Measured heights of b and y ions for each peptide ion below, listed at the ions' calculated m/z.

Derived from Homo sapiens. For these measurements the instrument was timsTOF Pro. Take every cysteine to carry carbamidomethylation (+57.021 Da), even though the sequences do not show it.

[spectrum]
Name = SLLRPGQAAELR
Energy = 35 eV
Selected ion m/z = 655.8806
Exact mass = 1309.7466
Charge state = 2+
│ Product m/z │ Abund │ annotation │
│ 841.453 │ 100 │ y8 │
│ 288.203 │ 78 │ y2 │
│ 559.320 │ 75 │ y5 │
│ 470.309 │ 65 │ b4 │
│ 1023.558 │ 65 │ b10 │
│ 744.400 │ 46 │ y7 │
│ 752.441 │ 40 │ b7 │
│ 687.378 │ 37 │ y6 │
│ 997.554 │ 32 │ y9 │
│ 894.516 │ 22 │ b9 │
│ 823.478 │ 18 │ b8 │
│ 624.383 │ 16 │ b6 │
│ 314.207 │ 15 │ b3 │

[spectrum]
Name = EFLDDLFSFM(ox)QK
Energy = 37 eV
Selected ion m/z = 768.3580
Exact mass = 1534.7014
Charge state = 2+
│ Product m/z │ Abund │ annotation │
│ 656.307 │ 100 │ y5 │
│ 1031.487 │ 78 │ y8 │
│ 1259.598 │ 59 │ y10 │
│ 422.207 │ 58 │ y3 │
│ 277.118 │ 53 │ b2 │
│ 803.376 │ 53 │ y6 │
│ 569.275 │ 51 │ y4 │
│ 1146.514 │ 37 │ y9 │
│ 733.340 │ 36 │ b6 │
│ 275.171 │ 33 │ y2 │
│ 390.202 │ 28 │ b3 │
│ 620.256 │ 22 │ b5 │
│ 880.409 │ 16 │ b7 │
│ 505.229 │ 7 │ b4 │
│ 916.460 │ 7 │ y7 │

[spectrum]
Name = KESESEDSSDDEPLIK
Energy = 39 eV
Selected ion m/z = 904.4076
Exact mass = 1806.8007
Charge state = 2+
│ Product m/z │ Abund │ annotation │
│ 470.334 │ 100 │ y4 │
│ 805.321 │ 93 │ b7 │
│ 714.403 │ 62 │ y6 │
│ 599.376 │ 52 │ y5 │
│ 1209.439 │ 48 │ b11 │
│ 1334.596 │ 26 │ y12 │

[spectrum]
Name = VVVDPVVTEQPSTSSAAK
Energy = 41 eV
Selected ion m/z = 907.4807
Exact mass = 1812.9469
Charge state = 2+
│ Product m/z │ Abund │ annotation │
│ 510.292 │ 100 │ b5 │
│ 1106.532 │ 82 │ y11 │
│ 748.384 │ 75 │ y8 │
│ 413.239 │ 52 │ b4 │
│ 1066.578 │ 41 │ b10 │
│ 708.429 │ 41 │ b7 │
│ 376.219 │ 40 │ y4 │
│ 289.187 │ 36 │ y3 │
│ 298.213 │ 36 │ b3 │
│ 1205.601 │ 31 │ y12 │
│ 463.251 │ 30 │ y5 │
│ 876.442 │ 30 │ y9 │
│ 809.477 │ 29 │ b8 │
│ 1401.722 │ 26 │ y14 │
│ 564.299 │ 24 │ y6 │
│ 651.331 │ 23 │ y7 │
│ 1304.669 │ 21 │ y13 │
│ 938.519 │ 19 │ b9 │
│ 609.361 │ 19 │ b6 │
│ 1516.749 │ 17 │ y15 │
│ 1005.485 │ 16 │ y10 │
│ 199.144 │ 10 │ b2 │
│ 1615.817 │ 4 │ y16 │